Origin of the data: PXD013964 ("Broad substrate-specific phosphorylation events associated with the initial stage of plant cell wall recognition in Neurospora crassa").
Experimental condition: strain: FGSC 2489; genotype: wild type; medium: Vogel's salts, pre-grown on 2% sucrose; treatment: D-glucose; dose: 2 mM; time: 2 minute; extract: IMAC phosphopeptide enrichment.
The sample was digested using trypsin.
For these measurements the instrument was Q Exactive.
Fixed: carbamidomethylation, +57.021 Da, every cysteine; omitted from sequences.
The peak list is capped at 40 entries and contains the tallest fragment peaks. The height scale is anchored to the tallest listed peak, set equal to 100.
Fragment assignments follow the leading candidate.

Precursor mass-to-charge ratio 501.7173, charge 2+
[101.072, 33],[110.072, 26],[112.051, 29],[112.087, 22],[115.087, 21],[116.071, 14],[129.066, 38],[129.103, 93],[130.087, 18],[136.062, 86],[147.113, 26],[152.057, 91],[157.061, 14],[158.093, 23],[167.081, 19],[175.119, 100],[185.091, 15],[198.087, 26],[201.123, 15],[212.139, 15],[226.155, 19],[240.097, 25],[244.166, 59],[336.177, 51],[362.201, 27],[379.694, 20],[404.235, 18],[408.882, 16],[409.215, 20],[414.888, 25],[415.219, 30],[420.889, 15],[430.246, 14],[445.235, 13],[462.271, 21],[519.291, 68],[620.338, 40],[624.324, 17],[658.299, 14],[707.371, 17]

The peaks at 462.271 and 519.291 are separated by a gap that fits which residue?
A difference of 57.020 is observed; it matches glycine (G), residue mass 57.021.

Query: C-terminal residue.
That is arginine (R).

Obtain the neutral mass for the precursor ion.
1001.420 Da; that is (m/z − 1.00728) times 2.

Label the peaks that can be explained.
a2+ 101.072, immonium R-NH3 112.087, b2+ 129.066, y1-NH3+ 158.093, y1+ 175.119, b3-H3PO4+ 198.087, y4+ 462.271, y5+ 519.291, y6+ 620.338, y7+ 707.371

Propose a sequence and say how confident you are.
GAS[Phospho]STGSSLR (near certain)

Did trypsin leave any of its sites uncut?
It has none.

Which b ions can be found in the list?
b2.